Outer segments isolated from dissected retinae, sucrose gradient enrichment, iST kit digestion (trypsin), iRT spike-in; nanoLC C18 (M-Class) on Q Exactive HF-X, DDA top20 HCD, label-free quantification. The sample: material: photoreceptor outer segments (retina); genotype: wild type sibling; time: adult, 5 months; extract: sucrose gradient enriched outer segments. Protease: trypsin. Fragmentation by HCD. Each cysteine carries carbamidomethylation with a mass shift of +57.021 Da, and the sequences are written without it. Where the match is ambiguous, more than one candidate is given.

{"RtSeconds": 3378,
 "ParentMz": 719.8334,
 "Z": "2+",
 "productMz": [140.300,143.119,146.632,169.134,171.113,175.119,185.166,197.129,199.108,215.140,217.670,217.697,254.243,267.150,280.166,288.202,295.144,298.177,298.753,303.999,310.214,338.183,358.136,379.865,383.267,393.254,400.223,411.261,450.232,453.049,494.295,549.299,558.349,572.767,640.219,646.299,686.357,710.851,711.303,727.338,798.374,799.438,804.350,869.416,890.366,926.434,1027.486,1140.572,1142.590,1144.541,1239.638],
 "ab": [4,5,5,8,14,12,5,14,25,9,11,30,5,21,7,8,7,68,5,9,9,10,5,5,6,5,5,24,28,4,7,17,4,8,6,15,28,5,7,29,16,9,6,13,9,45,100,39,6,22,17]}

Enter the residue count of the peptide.
It contains 12 residues.

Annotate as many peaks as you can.
| m/z | ion |
|---|---|
| 450.232 | y4 |
| 686.357 | y6 |
| 267.150 | a2 |
| 549.299 | y5 |
| 646.299 | y11++ |
| 175.119 | y1 |
| 890.366 | b7 |
| 799.438 | y7 |
| 572.767 | y10++ |
| 295.144 | b2 |
| 640.219 | b5 |
| 400.223 | y7++ |

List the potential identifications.
FFDDDLHVSTSR
Confidence: 0.99

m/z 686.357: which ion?
The m/z 686.357 peak is y6, meaning the last 6 residues (HVSTSR), charge 1+.

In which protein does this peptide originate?
Retinal rod rhodopsin-sensitive cGMP 3',5'-cyclic phosphodiesterase subunit delta (pde6d, Q6DH83), residues 133 to 144.

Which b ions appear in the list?
b2, b5 and b7.

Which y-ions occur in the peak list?
y1, y4, y5, y6, y7, y10 and y11.